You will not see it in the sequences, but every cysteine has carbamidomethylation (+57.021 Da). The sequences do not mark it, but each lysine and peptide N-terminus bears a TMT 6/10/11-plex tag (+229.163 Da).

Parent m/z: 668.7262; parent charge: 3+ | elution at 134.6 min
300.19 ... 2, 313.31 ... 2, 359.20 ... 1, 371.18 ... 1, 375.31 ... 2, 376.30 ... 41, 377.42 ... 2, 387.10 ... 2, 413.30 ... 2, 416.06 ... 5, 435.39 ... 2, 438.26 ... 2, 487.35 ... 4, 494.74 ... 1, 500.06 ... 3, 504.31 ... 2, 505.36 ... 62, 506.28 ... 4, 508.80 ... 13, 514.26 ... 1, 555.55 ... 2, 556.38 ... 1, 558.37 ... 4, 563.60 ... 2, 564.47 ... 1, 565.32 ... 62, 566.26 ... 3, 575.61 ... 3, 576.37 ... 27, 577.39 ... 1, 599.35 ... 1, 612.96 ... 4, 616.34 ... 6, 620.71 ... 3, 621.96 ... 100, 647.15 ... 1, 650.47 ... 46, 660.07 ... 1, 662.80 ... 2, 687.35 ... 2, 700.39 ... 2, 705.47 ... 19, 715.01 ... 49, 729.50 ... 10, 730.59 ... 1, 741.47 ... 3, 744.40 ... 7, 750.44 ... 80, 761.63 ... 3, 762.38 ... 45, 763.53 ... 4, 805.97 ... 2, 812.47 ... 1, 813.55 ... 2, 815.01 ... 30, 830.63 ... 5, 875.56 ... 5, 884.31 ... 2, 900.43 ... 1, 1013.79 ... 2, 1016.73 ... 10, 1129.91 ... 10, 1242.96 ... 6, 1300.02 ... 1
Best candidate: SVTVLTGELLGEAEK (prob. 99%)
Modified residues: only the fixed ones; Calculated monoisotopic mass: 2003.1556 Da; Share of listed intensity explained: 91%; Backbone bonds with an ion: 10 of 14; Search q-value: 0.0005; Protein match: CCT-beta (PAPYR_4665, A0ABQ8UPV6); Location: 95-109; Species: Paratrimastix pyriformis; Neutral mass: 2003.157 Da; Peptide ends: one end was not made by the enzyme
Assignments: y1 376.30, y1 iso1 377.42, b7-H2O²⁺ 435.39, y6²⁺ 438.26, y2-H2O 487.35, b8-H2O²⁺ 500.06, y2 505.36, y2 iso1 506.28, b8²⁺ 508.80, y3-H2O 558.37, b9²⁺ 565.32, y3 576.37, y3 iso1 577.39, b10-H2O²⁺ 612.96, b4 616.34, b10²⁺ 621.96, b11²⁺ 650.47, y4 705.47, b12²⁺ 715.01, b5 729.50, b5 iso1 730.59, b13-H2O²⁺ 741.47, b13²⁺ 750.44, y5 762.38, y5 iso1 763.53, b14²⁺ 815.01, b6 830.63, y6 875.56, b8 1016.73, b9 1129.91, b10 1242.96

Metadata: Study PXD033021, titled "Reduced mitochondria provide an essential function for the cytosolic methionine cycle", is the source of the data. Sample organism: Paratrimastix pyriformis. Experimental condition: material: cells; tmt channels: differential centrifugation subcellular fractions (LOPIT). Enzyme: trypsin. Fragmentation: CID; instrument: Orbitrap Fusion. Fragment m/z values are accurate only to about 0.5.